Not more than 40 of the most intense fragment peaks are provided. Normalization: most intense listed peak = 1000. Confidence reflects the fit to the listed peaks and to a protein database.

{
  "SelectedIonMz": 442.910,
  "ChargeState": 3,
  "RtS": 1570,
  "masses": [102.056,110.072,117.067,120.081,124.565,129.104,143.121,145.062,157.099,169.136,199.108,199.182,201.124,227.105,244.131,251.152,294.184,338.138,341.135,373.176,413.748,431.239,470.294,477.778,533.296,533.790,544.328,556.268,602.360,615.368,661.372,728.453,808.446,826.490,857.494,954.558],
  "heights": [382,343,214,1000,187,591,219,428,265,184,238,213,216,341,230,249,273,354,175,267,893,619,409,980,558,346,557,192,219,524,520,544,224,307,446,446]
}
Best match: SGVEPELALHFK
Assignment confidence: 0.99
Other candidates: none
Formula: C61H95N15O18
Calculated mass: 1325.6980 Da
Matched intensity: 69%
Cleavages seen: 8 of 11
Source protein: DNA-binding protein (C3Y92_02770, A0A4P6HY45)
What each peak is:
102.06: imm(E)
110.07: imm(H)
117.07: a2
120.08: imm(F)
129.10: y1-H2O
145.06: b2
157.10: GV internal
199.11: EP-CO internal
227.11: EP internal
244.13: b3
251.15: LH internal
294.18: y2
373.18: b4
477.78: y8²⁺
533.30: y9-H2O²⁺
533.79: y9-NH3²⁺
544.33: y4
615.37: y5
661.37: PELALH internal
728.45: y6
857.49: y7
954.56: y8

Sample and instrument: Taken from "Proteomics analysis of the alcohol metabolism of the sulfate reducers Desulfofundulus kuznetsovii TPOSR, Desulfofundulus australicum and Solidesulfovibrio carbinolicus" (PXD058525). The proteins had been digested by trypsin. Spectra were acquired by HCD fragmentation; the instrument was Orbitrap Exploris 480.